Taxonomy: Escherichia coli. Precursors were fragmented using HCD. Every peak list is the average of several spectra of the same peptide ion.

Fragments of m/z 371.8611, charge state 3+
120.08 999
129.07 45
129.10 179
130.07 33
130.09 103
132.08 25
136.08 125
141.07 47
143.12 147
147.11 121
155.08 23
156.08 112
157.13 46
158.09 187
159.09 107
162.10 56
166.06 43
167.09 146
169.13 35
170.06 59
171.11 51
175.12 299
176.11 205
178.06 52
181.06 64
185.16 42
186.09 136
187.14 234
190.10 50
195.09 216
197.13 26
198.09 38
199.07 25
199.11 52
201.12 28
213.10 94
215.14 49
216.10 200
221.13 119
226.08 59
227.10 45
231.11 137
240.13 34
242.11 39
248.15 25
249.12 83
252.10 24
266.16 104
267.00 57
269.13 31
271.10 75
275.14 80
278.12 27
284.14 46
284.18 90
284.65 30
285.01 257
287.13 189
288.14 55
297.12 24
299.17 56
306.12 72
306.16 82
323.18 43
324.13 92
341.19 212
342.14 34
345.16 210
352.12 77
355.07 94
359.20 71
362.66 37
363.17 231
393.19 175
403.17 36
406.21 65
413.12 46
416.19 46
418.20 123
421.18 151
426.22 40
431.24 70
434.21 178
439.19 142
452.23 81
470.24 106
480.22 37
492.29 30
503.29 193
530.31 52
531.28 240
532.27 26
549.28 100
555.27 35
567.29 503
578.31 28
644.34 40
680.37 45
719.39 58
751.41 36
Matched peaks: 147.11: y1 +K, 284.18: y2 +H, 341.19: y3 +G, 470.24: y4 +E, 567.29: y5 +P, 680.37: y6 +L, 751.41: y7 +A, 249.12: b2 +FT, 363.17: b3 +N, 434.21: b4 +A, 644.34: b6 +LP, 129.10: y1-H2O, 130.09: y1-NH3, 266.16: y2-H2O, 323.18: y3-H2O, 452.23: y4-H2O, 549.28: y5-H2O, 275.14: y5-H2O^2, 231.11: b2-H2O, 345.16: b3-H2O, 416.19: b4-H2O, 221.13: a2, 406.21: a4, 269.13: int. TNA-H2O, 287.13: int. TNA, 299.17: int. NAL, 306.12: int. EGH-H2O, 324.13: int. EGH, 421.18: int. PEGH, 120.08: F immonium, 288.14: int. TNA 13C
Sequence: FTNALPEGHK
Confidence: very strong
Also possible: none
Elemental formula: C50H76N14O15
Calculated monoisotopic mass: 1112.5615 Da
Explained intensity: 45%
Bond coverage: 8 of 9